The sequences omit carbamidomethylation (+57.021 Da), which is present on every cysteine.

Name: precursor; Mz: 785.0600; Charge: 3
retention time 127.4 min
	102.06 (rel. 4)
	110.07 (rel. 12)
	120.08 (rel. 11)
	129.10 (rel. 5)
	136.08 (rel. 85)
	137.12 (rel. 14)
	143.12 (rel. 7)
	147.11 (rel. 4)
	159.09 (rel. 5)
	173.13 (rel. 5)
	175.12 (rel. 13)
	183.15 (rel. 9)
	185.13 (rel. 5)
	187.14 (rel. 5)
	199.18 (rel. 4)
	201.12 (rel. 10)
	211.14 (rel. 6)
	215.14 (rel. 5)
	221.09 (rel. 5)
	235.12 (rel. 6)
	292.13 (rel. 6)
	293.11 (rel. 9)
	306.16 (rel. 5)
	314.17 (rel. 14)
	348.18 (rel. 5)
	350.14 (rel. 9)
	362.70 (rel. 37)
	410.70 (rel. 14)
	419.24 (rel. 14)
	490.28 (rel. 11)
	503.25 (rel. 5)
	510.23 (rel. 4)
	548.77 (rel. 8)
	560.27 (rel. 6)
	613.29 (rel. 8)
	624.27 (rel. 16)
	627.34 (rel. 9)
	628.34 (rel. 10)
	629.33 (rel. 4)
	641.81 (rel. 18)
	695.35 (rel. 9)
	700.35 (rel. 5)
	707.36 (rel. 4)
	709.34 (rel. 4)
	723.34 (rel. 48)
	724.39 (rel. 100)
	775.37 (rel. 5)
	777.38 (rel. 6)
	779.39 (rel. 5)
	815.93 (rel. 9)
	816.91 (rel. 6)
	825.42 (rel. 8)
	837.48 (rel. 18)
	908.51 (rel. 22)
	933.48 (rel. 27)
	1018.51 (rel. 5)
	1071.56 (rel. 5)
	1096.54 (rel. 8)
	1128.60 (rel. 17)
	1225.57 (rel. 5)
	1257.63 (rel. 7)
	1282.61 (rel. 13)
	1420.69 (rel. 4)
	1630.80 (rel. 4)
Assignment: DGVTHNVPIYEGYALPHAIMR
Confidence: 0.99
Calculated mass: 2352.1685 Da | Precursor mass error: -4.4 ppm | Share of listed intensity explained: 85% | Bonds covered: 16 of 20 | Neutral mass: 2352.158 Da | Order not shown by the fragments: D1-H5
What each peak is: 102.06 [imm(E)]; 110.07 [imm(H)]; 136.08 [imm(Y)]; 173.13 [internal-VT-CO]; 175.12 [y1]; 183.15 [internal-PI-CO]; 185.13 [internal-AL]; 201.12 [internal-VT]; 211.14 [internal-PI]; 221.09 [internal-GY]; 235.12 [internal-PH]; 292.13 [internal-GYA]; 293.11 [internal-YE]; 306.16 [y2]; 314.17 [y5^2]; 350.14 [internal-YEG]; 362.70 [y6^2]; 410.70 [b8^2]; 419.24 [y3]; 490.28 [y4]; 503.25 [internal-PIYE]; 510.23 [b5]; 548.77 [b10^2]; 560.27 [internal-PIYEG]; 613.29 [b11^2]; 624.27 [b6]; 627.34 [y5]; 629.33 [y11^2]; 641.81 [b12^2]; 695.35 [a7]; 707.36 [y6-NH3]; 723.34 [b7]; 724.39 [y6]; 779.39 [prec-NH3^3]; 815.93 [y14^2]; 837.48 [y7]; 908.51 [y8]; 933.48 [b9]; 1071.56 [y9]; 1096.54 [b10]; 1128.60 [y10]; 1225.57 [b11]; 1257.63 [y11]; 1282.61 [b12]; 1420.69 [y12]

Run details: The sample analysed here came from Homo sapiens. The sample: material: prostate tissue, formalin-fixed paraffin-embedded; method: Super-SILAC spike-in standard, SAX fractionation, Q Exactive; extract: whole cell protein extract, FASP digest. Fragmentation | HCD.